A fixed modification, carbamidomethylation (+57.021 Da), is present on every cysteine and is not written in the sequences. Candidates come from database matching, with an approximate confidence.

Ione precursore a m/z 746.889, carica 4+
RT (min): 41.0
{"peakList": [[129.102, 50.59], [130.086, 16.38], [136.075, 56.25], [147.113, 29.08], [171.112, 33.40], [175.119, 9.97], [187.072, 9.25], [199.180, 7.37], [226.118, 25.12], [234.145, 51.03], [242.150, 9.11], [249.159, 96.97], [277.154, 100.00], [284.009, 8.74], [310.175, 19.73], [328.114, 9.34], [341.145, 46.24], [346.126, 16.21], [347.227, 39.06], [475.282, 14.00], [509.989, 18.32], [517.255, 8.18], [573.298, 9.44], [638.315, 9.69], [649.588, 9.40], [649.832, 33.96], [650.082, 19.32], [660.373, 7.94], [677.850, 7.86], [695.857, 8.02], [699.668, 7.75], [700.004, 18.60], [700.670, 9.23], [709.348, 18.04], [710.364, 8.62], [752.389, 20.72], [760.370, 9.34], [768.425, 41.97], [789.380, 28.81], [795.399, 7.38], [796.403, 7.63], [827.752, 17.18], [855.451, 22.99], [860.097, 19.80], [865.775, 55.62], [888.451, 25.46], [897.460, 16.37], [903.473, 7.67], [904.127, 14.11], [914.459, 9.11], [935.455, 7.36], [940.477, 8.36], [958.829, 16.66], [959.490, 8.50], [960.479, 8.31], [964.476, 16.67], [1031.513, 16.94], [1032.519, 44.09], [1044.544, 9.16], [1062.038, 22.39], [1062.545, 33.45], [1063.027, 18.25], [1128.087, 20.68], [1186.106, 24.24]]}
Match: LYLPQDPTVAKGALAGEDTGVVTHEQFK
Probability correct: 90%
Modified residues: none
Theoretical neutral mass: 2983.5291 Da
Intensity explained: 45%
Taxon: Homo sapiens
Peak identities: 129.102: y1-H2O, 130.086: y1-NH3, 136.075: immonium Y, 147.113: y1, 242.150: int. GAL, 249.159: a2, 277.154: b2, 328.114: int. EDT-H2O, 341.145: int. PQD, 346.126: int. EDT, 573.298: y10^2+, 638.315: int. PQDPTV, 677.850: y26^4+, 752.389: y22^3+, 789.380: y6, 865.775: y25^3+, 888.451: y7, 903.473: y26^3+, 935.455: y18-NH3^2+, 1044.544: y9, 1128.087: y22^2+

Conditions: Species sampled: Homo sapiens. Fragmentation was carried out by HCD.